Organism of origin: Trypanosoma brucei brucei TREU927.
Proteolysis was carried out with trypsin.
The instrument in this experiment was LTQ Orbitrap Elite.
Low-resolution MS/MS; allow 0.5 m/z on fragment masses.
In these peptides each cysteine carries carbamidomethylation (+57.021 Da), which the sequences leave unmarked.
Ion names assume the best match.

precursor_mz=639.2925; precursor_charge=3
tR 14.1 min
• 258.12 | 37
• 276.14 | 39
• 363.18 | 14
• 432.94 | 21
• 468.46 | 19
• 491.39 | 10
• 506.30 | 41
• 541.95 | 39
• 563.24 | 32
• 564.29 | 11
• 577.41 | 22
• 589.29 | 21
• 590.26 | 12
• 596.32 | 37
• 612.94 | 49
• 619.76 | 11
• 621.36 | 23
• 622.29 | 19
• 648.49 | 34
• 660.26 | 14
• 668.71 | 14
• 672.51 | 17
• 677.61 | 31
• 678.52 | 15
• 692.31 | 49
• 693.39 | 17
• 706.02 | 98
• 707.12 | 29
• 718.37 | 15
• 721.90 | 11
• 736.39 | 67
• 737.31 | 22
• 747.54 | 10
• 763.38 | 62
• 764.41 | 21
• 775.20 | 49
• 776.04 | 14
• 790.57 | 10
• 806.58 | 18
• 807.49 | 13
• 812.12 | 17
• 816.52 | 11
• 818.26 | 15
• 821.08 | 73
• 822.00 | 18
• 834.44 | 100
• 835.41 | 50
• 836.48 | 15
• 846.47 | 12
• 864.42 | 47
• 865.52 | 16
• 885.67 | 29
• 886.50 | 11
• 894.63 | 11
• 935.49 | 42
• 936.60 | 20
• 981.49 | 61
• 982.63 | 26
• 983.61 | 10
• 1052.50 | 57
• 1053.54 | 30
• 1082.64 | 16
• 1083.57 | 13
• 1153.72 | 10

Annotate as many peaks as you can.
y2 276.14; y4 506.30; y5 621.36; y6 736.39; y7 864.42; y8 935.49; y8^2 468.46; y9 1082.64; y9^2 541.95; y10 1153.72; y10^2 577.41; y11^2 612.94; y12^2 677.61; b5 563.24; b6 692.31; b7 763.38; b8 834.44; b9 981.49; b9^2 491.39; b10 1052.50; b12^2 648.49; b13^2 706.02; b15^2 821.08; b16^2 885.67; y6-H2O 718.37; y7-H2O 846.47; b14-H2O^2 747.54; b15-H2O^2 812.12; y7^2 or b12^3 432.94; b5 isotope 564.29; b6 isotope 693.39; y6 isotope 737.31; b7 isotope 764.41; b8 isotope 835.41; y7 isotope 865.52; y8 isotope 936.60; b9 isotope 982.63; b10 isotope 1053.54; y9 isotope 1083.57

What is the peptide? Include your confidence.
RGYADEAAFAKDDTEEK (confidence 99%)

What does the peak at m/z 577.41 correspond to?
Peak m/z 577.41 -> y10^2: the last 10 residues (AFAKDDTEEK), charge 2+.

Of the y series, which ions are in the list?
y2, y4, y5, y6, y7, y8, y9, y10, y11 and y12.

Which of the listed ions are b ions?
b5, b6, b7, b8, b9, b10, b12, b13, b15 and b16.

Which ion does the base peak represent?
Ion: b8. m/z: 834.44. Corresponds to the first 8 residues (RGYADEAA), charge 1+.